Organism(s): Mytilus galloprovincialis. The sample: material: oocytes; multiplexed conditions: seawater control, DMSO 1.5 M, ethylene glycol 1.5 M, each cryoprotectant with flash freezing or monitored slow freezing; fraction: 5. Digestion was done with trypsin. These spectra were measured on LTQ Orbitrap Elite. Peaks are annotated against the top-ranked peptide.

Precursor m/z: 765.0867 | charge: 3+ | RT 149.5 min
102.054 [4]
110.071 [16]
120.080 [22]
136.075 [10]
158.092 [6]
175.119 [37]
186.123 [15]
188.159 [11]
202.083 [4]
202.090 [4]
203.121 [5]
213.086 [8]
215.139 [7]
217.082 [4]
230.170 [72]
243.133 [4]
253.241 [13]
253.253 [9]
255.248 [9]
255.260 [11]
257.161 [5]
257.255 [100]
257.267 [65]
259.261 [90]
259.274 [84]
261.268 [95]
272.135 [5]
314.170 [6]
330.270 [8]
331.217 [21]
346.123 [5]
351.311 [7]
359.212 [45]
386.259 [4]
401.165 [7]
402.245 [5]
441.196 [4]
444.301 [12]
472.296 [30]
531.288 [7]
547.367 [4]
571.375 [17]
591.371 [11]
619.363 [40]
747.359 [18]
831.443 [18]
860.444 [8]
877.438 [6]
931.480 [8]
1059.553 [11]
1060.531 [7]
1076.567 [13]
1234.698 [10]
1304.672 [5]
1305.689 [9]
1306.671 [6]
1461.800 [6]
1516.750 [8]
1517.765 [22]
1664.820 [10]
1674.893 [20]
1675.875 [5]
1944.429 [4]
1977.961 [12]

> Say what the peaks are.
mz,ion
230.170,intact tag
359.212,b1
619.363,b3
175.119,y1
472.296,b2
120.080,imm(F)
331.217,a1
1674.893,b10
831.443,b5
444.301,a2
591.371,a3
1059.553,b7
1234.698,y8
877.438,y7
158.092,y1-NH3
257.161,y2-NH3
441.196,PDID internal
102.054,imm(E)

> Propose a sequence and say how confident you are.
- [+229.1629]-ELFPDIDK[+229.1629]EETLMVR - very strong

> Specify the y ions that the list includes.
y1, y7 and y8.

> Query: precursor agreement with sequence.
Error -2.5 ppm vs. calculated m/z 765.0886.

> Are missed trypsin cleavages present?
1, namely after K8.

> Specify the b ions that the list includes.
b1, b2, b3, b5, b7 and b10.